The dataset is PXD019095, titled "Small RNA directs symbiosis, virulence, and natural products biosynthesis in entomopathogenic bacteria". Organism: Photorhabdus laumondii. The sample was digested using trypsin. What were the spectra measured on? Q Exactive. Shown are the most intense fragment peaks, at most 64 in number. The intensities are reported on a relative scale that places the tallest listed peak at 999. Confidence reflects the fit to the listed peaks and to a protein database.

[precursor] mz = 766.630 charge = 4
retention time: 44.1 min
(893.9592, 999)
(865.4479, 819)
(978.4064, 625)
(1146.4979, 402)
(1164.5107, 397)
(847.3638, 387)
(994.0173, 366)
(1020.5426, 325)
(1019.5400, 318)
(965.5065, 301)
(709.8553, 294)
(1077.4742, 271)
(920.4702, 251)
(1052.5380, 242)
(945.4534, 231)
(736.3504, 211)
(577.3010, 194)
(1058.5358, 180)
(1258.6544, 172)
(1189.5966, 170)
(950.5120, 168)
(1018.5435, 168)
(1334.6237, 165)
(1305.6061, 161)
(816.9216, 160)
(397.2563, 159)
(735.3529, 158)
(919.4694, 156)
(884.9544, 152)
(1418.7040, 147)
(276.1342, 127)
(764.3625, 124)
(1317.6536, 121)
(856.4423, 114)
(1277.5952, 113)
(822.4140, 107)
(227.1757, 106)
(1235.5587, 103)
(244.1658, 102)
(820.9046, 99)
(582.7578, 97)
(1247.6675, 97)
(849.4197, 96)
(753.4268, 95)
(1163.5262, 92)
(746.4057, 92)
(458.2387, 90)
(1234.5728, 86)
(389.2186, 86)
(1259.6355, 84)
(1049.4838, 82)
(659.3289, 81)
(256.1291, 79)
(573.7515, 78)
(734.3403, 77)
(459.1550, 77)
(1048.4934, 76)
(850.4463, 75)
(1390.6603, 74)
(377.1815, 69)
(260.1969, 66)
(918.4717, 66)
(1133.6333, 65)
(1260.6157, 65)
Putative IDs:
1. KPYPDMDMVSIGPTITGAHSPDEQVHIK (prob. 99%)
Calculated mass: 3062.4841 Da | Explained intensity: 63% | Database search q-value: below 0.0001 | Residues whose order the peaks leave open: K1-Y3, P4-D7, T14-I15, G17-A18, P21-D22, E23-V25, I27-K28
Peak annotations: 260.1969: y2, 397.2563: y3, 753.4268: y6, 965.5065: y8, 1052.5380: y9, 1189.5966: y10, 1317.6536: y12, 659.3289: y12++, 1418.7040: y13, 709.8553: y13++, 816.9216: y15++, 865.4479: y16++, 577.3010: y16+++, 893.9592: y17++, 994.0173: y19++, 389.2186: b3, 847.3638: b7, 978.4064: b8, 1077.4742: b9, 1164.5107: b10, 582.7578: b10++, 1277.5952: b11, 1334.6237: b12, 850.4463: y7-H2O, 856.4423: y16-H2O++, 884.9544: y17-H2O++, 1146.4979: b10-H2O, 573.7515: b10-H2O++, 1049.4838: a9, 256.1291: internal GPT, 459.1550: internal PDMD